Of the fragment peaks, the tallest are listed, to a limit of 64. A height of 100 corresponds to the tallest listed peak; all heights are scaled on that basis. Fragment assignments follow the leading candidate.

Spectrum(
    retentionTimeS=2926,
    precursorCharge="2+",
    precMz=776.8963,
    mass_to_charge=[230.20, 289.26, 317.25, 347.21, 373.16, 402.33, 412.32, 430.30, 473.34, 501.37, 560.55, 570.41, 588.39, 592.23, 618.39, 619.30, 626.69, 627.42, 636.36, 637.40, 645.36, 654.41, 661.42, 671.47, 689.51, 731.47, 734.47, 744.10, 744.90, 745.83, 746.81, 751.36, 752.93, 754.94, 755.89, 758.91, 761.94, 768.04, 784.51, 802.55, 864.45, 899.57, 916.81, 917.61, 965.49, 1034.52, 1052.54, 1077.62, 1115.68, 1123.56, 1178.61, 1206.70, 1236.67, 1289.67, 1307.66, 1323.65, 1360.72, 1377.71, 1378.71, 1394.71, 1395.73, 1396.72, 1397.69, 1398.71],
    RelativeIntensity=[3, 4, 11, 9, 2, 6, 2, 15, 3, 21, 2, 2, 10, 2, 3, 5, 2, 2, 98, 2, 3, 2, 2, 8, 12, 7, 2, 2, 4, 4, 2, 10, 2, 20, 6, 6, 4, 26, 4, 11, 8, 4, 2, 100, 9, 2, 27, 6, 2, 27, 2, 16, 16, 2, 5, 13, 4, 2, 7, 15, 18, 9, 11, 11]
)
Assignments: 347.21 -> y3 +TAR; 636.36 -> y5 +C[+57.0215]E; 751.36 -> y6 +D; 864.45 -> y7 +L; 965.49 -> y8 +T; 1052.54 -> y9 +S; 1123.56 -> y10 +A; 1236.67 -> y11 +L; 317.25 -> b1 +[+229.1629]-S; 430.30 -> b2 +L; 501.37 -> b3 +A; 588.39 -> b4 +S; 689.51 -> b5 +T; 802.55 -> b6 +L; 917.61 -> b7 +D; 1077.62 -> b8 +C[+57.0215]; 1206.70 -> b9 +E; 1307.66 -> b10 +T; 1378.71 -> b11 +A; 618.39 -> y5-H2O; 619.30 -> y5-NH3; 734.47 -> y6-NH3; 1034.52 -> y9-H2O; 412.32 -> b2-H2O; 570.41 -> b4-H2O; 671.47 -> b5-H2O; 784.51 -> b6-H2O; 899.57 -> b7-H2O; 1289.67 -> b10-H2O; 1360.72 -> b11-H2O; 289.26 -> a1; 402.33 -> a2; 473.34 -> a3; 560.55 -> a4; 661.42 -> a5; 1178.61 -> a9; 768.04 -> prec-H2O^2; 637.40 -> y5 isotope
Peptide: [+229.1629]-SLASTLDC[+57.0215]ETAR 99%
PTMs: a TMT 6/10/11-plex tag on the N-terminus and carbamidomethylation on C8
Formula: C60[13C]4H110N17[15N]O24S
Calculated mass: 1551.7766 Da
Bonds covered: 11 of 11
Protein's organism: Homo sapiens
Precursor neutral mass: 1551.778 Da
Stretches of unproven order: none

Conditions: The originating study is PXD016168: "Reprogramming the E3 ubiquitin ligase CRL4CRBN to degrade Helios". The sample was obtained from Homo sapiens. Conditions of this sample: run type: fraction series; strain: Jurkat; material: cells; health: T-cell acute lymphoblastic leukemia cell line; time: 4 hours; tmt channels: vehicle (DMSO) x3, ALV1 1 µM, ALV2 1 µM; fraction: 9. Proteins were proteolysed with trypsin. Which instrument and fragmentation? Orbitrap Fusion Lumos and CID. MS2 resolution: low (0.5 m/z tolerance).